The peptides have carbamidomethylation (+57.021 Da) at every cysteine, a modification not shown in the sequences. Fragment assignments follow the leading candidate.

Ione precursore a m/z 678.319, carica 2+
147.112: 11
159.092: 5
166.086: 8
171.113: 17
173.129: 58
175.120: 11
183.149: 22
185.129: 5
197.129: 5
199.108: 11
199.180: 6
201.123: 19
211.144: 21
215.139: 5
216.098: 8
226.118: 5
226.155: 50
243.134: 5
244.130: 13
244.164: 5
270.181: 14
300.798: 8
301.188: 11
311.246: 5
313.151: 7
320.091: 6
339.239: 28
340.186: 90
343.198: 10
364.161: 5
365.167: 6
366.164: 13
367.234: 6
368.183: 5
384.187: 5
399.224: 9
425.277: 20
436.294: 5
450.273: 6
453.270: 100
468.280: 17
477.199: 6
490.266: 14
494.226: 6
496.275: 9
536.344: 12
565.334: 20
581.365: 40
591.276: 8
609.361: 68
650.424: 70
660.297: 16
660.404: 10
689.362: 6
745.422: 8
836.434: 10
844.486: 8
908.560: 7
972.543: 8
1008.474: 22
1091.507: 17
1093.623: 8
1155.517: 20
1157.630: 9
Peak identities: 147.112 y1; 173.129 a2; 201.123 b2; 226.118 y2-H2O; 244.130 y2; 343.198 y3; 490.266 y4; 689.362 y6; 836.434 y7; 1008.474 y9; 1155.517 y10
What it could be:
#1 TVM(ox)GDFAQFVD(-h2o)K (prob. 90%)
Formula: C61H90N14O19S | Calculated monoisotopic mass: 1354.6227 Da | Matched intensity: 18% | From protein: Albumin (Alb, P02770) | Taxon: Rattus norvegicus | Neutral mass: 1354.623 Da

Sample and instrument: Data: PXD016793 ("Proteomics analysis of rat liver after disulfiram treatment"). The sample under study is from Rattus norvegicus. Experimental condition: strain: Sprague-Dawley; material: liver; treatment: none (standard diet alone); dose: 0 mg/kg body weight; medium: standard diet; time: 12 weeks. Protease for the digest: trypsin. Tandem mass spectra were obtained on Q Exactive by means of HCD fragmentation.